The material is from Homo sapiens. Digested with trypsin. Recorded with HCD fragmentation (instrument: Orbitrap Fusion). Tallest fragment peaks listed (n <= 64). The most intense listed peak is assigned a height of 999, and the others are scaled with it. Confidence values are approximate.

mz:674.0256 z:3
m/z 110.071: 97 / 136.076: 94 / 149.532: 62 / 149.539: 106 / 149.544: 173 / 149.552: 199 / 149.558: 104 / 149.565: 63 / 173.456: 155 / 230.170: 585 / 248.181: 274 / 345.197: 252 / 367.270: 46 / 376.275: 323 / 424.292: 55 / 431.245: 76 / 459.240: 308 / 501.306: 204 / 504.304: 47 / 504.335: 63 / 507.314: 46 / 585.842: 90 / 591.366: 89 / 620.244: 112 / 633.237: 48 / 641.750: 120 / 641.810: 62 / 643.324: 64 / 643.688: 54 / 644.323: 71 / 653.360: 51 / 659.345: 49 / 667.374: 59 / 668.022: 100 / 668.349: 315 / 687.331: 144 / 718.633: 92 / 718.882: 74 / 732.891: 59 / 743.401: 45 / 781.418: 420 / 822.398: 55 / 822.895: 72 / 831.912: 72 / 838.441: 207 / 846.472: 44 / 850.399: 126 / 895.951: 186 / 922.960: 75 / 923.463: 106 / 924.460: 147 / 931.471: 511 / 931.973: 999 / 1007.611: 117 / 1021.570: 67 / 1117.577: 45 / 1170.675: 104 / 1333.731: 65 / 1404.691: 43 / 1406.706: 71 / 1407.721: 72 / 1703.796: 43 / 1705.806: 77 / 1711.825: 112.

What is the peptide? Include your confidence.
* (tmt)-DNPMYYC(cam)NK(tmt)K(tmt), probability 99%

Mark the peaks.
mz,ion
376.275,y1
367.270,y2^2
424.292,y3^2
1007.611,y4
504.304,y4^2
1170.675,y5
585.842,y5^2
1333.731,y6
667.374,y6^2
732.891,y7^2
781.418,y8^2
838.441,y9^2
345.197,b1
459.240,b2
687.331,b4
850.399,b5
822.895,b9^2
431.245,a2
822.398,a5
668.022,prec-H2O^3
668.349,prec-NH3^3
136.076,Y immonium
230.170,whole tag

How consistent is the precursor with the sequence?
theoretical_mz=674.0248; error=+1.2 ppm.

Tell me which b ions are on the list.
b1, b2, b4, b5 and b9.

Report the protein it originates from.
Attractin (ATRN, O75882), residues 750 to 759.

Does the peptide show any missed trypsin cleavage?
No cut occurred after K9, so the count is 1.